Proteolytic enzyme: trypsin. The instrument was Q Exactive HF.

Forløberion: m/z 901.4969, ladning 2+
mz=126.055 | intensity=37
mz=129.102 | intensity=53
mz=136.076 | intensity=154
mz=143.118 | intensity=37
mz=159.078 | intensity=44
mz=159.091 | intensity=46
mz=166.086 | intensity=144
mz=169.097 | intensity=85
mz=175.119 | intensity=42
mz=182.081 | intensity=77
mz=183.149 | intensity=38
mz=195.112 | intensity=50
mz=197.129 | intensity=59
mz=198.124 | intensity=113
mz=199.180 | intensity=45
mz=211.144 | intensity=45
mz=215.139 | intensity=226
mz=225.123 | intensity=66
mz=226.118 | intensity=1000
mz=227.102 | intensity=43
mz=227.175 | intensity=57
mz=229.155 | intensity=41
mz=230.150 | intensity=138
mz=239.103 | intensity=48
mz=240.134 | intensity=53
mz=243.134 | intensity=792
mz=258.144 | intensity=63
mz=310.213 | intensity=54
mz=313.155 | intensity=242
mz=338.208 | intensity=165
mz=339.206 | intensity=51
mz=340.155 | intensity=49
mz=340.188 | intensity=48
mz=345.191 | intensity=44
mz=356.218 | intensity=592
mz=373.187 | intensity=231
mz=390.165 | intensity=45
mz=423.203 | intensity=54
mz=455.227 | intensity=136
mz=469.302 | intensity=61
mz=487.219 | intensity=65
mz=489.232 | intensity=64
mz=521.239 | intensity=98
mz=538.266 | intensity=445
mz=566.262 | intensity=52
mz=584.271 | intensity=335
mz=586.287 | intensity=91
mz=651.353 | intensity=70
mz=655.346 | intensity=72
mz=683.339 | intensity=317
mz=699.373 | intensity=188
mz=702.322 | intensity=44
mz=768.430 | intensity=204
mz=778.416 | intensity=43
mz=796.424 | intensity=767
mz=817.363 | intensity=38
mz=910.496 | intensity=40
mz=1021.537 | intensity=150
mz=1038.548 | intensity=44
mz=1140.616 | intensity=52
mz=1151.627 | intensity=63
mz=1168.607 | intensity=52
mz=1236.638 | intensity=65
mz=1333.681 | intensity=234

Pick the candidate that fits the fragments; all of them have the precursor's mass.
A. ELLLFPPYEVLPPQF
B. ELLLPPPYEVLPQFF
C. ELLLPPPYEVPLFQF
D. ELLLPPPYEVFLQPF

ELLLPPPYEVLPQFF, listed as B.

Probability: 0.99
Fragment annotation:
m/z 166.086: y1
m/z 313.155: y2
m/z 538.266: y4
m/z 651.353: y5
m/z 1236.638: y10
m/z 1333.681: y11
m/z 243.134: b2
m/z 356.218: b3
m/z 469.302: b4
m/z 1151.627: b10
m/z 423.203: y3-H2O
m/z 521.239: y4-NH3
m/z 225.123: b2-H2O
m/z 338.208: b3-H2O
m/z 215.139: a2
m/z 310.213: int(VLP)
m/z 373.187: int(PQF)
m/z 390.165: int(PYE)
m/z 455.227: int(PPPY)
m/z 487.219: int(PPYE)
m/z 489.232: int(PYEV)
m/z 584.271: int(PPPYE)
m/z 586.287: int(PPYEV)
m/z 683.339: int(PPPYEV)
m/z 699.373: int(PPYEVL)
m/z 136.076: Y immonium